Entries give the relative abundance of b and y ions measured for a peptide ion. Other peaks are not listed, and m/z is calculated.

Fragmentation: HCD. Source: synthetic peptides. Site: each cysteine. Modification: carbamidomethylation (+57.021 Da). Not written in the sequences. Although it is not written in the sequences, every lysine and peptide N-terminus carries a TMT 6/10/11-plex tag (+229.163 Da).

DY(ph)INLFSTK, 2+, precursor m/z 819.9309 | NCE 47
- 345.197 (100) <b1>
- 376.276 (28) <y1>
- 477.323 (15) <y2>
- 564.355 (20) <y3>
- 588.227 (42) <b2>
- 701.311 (12) <b3>
- 711.424 (9) <y4>
- 815.354 (37) <b4>
- 824.508 (4) <y5>
- 928.438 (4) <b5>
- 938.551 (3) <y6>

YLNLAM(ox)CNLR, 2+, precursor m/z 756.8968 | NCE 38
- 175.119 (74) <y1>
- 288.203 (16) <y2>
- 393.234 (100) <b1>
- 402.246 (17) <y3>
- 506.318 (41) <b2>
- 562.277 (20) <y4>
- 620.361 (75) <b3>
- 733.445 (57) <b4>
- 780.349 (2) <y6>
- 804.482 (57) <b5>
- 951.517 (5) <b6>
- 1007.476 (3) <y8>
- 1120.560 (3) <y9>

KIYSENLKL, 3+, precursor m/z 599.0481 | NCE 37
- 132.102 (1) <y1>
- 294.218 (45) <b1++>
- 350.760 (52) <b2++>
- 432.291 (60) <b3++>
- 475.807 (29) <b4++>
- 489.360 (57) <y2>
- 540.329 (51) <b5++>
- 587.428 (18) <b1>
- 597.350 (100) <b6++>
- 602.444 (26) <y3>
- 653.892 (30) <b7++>
- 700.512 (8) <b2>
- 716.487 (29) <y4>
- 845.529 (16) <y5>
- 863.576 (4) <b3>
- 932.561 (29) <y6>
- 950.608 (4) <b4>
- 1079.650 (7) <b5>
- 1095.625 (21) <y7>
- 1193.693 (13) <b6>
- 1208.709 (11) <y8>
- 1306.777 (7) <b7>

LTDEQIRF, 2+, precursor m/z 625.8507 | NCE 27
- 166.086 (4) <y1>
- 322.187 (3) <y2>
- 343.254 (22) <b1>
- 435.271 (4) <y3>
- 444.302 (4) <b2>
- 454.727 (3) <y7++>
- 543.311 (48) <b7++>
- 559.329 (100) <b3>
- 563.330 (17) <y4>
- 688.371 (21) <b4>
- 692.373 (93) <y5>
- 807.400 (5) <y6>
- 816.430 (23) <b5>
- 908.447 (19) <y7>
- 929.514 (10) <b6>

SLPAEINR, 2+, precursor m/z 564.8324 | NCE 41
- 175.119 (74) <y1>
- 289.162 (11) <y2>
- 317.202 (91) <b1>
- 350.193 (4) <y6++>
- 402.246 (35) <y3>
- 430.286 (88) <b2>
- 527.339 (5) <b3>
- 531.289 (6) <y4>
- 598.376 (57) <b4>
- 602.326 (10) <y5>
- 699.378 (82) <y6>
- 727.419 (100) <b5>
- 812.462 (20) <y7>
- 840.503 (10) <b6>

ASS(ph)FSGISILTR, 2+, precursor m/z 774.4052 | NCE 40
- 175.119 (100) <y1>
- 276.167 (21) <y2>
- 301.207 (79) <b1>
- 388.239 (32) <b2>
- 389.251 (18) <y3>
- 502.335 (12) <y4>
- 589.367 (22) <y5>
- 702.451 (8) <y6>
- 759.472 (18) <y7>
- 846.360 (6) <b6>
- 846.504 (22) <y8>
- 993.573 (29) <y9>

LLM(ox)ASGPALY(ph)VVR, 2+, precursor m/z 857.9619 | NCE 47
- 175.119 (76) <y1>
- 274.187 (14) <y2>
- 343.254 (100) <b1>
- 373.256 (9) <y3>
- 456.338 (39) <b2>
- 603.374 (5) <b3>
- 616.285 (4) <y4>
- 674.411 (2) <b4>
- 729.370 (4) <y5>
- 761.443 (2) <b5>
- 818.464 (7) <b6>
- 897.459 (8) <y7>
- 954.481 (10) <y8>
- 986.554 (2) <b8>
- 1041.513 (5) <y9>
- 1112.550 (5) <y10>

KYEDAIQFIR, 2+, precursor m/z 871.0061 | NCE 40
- 175.119 (64) <y1>
- 288.203 (8) <y2>
- 435.271 (7) <y3>
- 533.303 (49) <b5++>
- 563.330 (6) <y4>
- 587.428 (26) <b1>
- 589.845 (29) <b6++>
- 653.874 (43) <b7++>
- 727.408 (7) <b8++>
- 747.451 (100) <y6>
- 750.491 (5) <b2>
- 862.478 (18) <y7>
- 879.534 (6) <b3>
- 994.561 (51) <b4>
- 1065.598 (17) <b5>
- 1154.584 (6) <y9>
- 1178.682 (9) <b6>
- 1306.741 (7) <b7>

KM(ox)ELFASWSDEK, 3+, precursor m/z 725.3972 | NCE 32
- 376.276 (27) <y1>
- 432.257 (27) <b3++>
- 447.232 (5) <y5++>
- 488.799 (32) <b4++>
- 505.318 (55) <y2>
- 562.333 (41) <b5++>
- 597.852 (45) <b6++>
- 620.345 (36) <y3>
- 641.367 (45) <b7++>
- 707.377 (100) <y4>
- 734.407 (9) <b8++>
- 777.923 (9) <b9++>
- 835.437 (23) <b10++>
- 893.457 (36) <y5>
- 899.958 (5) <b11++>
- 980.489 (50) <y6>
- 1051.526 (27) <y7>
- 1198.594 (14) <y8>
- 1311.678 (5) <y9>

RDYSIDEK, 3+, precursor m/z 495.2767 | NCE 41
- 193.639 (15) <b1++>
- 251.153 (76) <b2++>
- 332.684 (6) <b3++>
- 376.200 (31) <b4++>
- 376.276 (62) <y1>
- 386.271 (4) <b1>
- 490.256 (70) <b6++>
- 501.298 (6) <b2>
- 505.318 (91) <y2>
- 554.777 (5) <b7++>
- 620.345 (100) <y3>
- 664.362 (24) <b3>
- 751.394 (14) <b4>
- 820.461 (6) <y5>
- 979.505 (24) <b6>
- 983.525 (5) <y6>

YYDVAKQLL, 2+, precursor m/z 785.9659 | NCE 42
- 132.102 (2) <y1>
- 393.234 (38) <b1>
- 556.297 (11) <b2>
- 599.847 (19) <b6++>
- 663.877 (18) <b7++>
- 671.324 (100) <b3>
- 720.419 (4) <b8++>
- 730.502 (14) <y4>
- 770.392 (26) <b4>
- 801.540 (13) <y5>
- 841.429 (21) <b5>
- 900.608 (11) <y6>
- 1015.635 (5) <y7>
- 1178.698 (4) <y8>